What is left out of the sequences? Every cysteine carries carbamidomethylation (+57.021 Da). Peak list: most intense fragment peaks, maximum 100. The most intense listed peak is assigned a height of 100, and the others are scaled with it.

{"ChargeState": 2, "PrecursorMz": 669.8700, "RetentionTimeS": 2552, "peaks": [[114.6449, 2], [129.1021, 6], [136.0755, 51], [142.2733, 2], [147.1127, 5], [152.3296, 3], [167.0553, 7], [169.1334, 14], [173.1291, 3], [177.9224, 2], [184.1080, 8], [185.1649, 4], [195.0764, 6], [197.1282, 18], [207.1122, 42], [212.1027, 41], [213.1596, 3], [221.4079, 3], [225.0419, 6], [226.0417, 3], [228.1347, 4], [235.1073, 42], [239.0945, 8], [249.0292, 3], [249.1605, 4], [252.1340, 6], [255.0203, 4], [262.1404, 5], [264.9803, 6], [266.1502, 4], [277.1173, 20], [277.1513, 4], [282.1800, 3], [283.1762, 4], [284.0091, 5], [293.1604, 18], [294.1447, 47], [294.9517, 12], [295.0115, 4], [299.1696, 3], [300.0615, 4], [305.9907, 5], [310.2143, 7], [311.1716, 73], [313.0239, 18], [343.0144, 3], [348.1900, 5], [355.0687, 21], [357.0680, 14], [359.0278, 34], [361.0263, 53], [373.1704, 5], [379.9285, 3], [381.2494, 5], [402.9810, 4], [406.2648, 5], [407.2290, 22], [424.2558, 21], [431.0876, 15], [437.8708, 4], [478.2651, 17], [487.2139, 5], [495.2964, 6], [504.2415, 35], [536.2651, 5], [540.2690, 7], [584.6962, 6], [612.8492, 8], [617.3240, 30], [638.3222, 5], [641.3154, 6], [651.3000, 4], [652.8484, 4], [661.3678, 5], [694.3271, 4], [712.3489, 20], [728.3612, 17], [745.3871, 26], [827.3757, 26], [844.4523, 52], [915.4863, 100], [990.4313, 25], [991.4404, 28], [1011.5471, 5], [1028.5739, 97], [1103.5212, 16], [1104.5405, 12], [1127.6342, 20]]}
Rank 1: NPVLAVQINQDK
Confidence: 0.99
Modified residues: none; Elemental formula: C58H99N17O19; Monoisotopic mass: 1337.7303 Da; Bonds covered: 10 of 11; Species: Homo sapiens; Observed mass: 1337.725 Da
Matched peaks: 129.1021 = y1-H2O, 147.1127 = y1, 169.1334 = int PV-CO, 184.1080 = a2, 185.1649 = int VL-CO, 195.0764 = b2-NH3, 197.1282 = int PV, 212.1027 = b2, 213.1596 = int VL, 228.1347 = int VQ, 262.1404 = y2, 283.1762 = a3, 293.1604 = b3-H2O, 294.1447 = b3-NH3, 299.1696 = int AVQ, 310.2143 = int PVL, 311.1716 = b3, 373.1704 = y3-NH3, 381.2494 = int PVLA, 407.2290 = b4-NH3, 424.2558 = b4, 478.2651 = b5-NH3, 487.2139 = y4-NH3, 495.2964 = b5, 504.2415 = y4, 612.8492 = y11 2+, 617.3240 = y5, 661.3678 = p-NH3 2+, 728.3612 = y6-NH3, 745.3871 = y6, 844.4523 = y7, 915.4863 = y8, 1011.5471 = y9-NH3, 1028.5739 = y9, 1127.6342 = y10

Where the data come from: Sampled organism(s): Homo sapiens. The technique used to fragment the peptides was HCD.